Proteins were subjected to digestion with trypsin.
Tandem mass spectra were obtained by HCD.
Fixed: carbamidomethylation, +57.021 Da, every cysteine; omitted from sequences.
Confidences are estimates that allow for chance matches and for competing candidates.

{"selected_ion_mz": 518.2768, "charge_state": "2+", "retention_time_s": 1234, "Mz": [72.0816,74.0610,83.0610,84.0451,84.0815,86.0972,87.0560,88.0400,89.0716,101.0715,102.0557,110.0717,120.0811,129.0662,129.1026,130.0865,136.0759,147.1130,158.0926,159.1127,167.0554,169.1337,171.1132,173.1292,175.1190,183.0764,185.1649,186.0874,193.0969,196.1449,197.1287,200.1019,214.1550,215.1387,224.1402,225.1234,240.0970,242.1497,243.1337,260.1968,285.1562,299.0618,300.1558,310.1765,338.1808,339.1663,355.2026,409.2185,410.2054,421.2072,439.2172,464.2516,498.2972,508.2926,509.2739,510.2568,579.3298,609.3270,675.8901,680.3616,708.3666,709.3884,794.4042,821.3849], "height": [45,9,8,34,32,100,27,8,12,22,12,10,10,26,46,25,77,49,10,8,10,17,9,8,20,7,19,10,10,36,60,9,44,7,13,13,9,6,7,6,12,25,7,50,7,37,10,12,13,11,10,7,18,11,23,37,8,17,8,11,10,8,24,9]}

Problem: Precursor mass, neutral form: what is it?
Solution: 1034.539 Da [(m/z − 1.00728) × 2].

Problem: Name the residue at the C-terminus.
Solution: K = lysine.

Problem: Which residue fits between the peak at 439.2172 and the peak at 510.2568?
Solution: The gap amounts to 71.0396; the matching residue is alanine (A) at residue mass 71.0371.

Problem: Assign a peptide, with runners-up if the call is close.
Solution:
  QINAVAEYK: very strong, 99%

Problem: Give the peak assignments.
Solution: immonium V = 72.0816; immonium E-18 = 84.0451; immonium K-17 = 84.0815; immonium L/I = 86.0972; immonium N = 87.0560; a1 = 101.0715; immonium E = 102.0557; y1-18 = 129.1026; y1-17 = 130.0865; immonium Y = 136.0759; y1 = 147.1130; internal NA-28 = 158.0926; internal AV = 171.1132; internal NA = 186.0874; a2 = 214.1550; b2-18 = 224.1402; b2-17 = 225.1234; b2 = 242.1497; internal NAV = 285.1562; internal VAE = 300.1558; y2 = 310.1765; b3-18 = 338.1808; b3-17 = 339.1663; b4-18 = 409.2185; b4-17 = 410.2054; y3-18 = 421.2072; y3 = 439.2172; b5-18 = 508.2926; parent-18^2+ = 509.2739; y4 = 510.2568; b6-18 = 579.3298; y5 = 609.3270; y6 = 680.3616; b7-18 = 708.3666; y7 = 794.4042

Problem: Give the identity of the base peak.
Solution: mz=86.0972; ion=immonium L/I; description=the immonium ion of leucine or isoleucine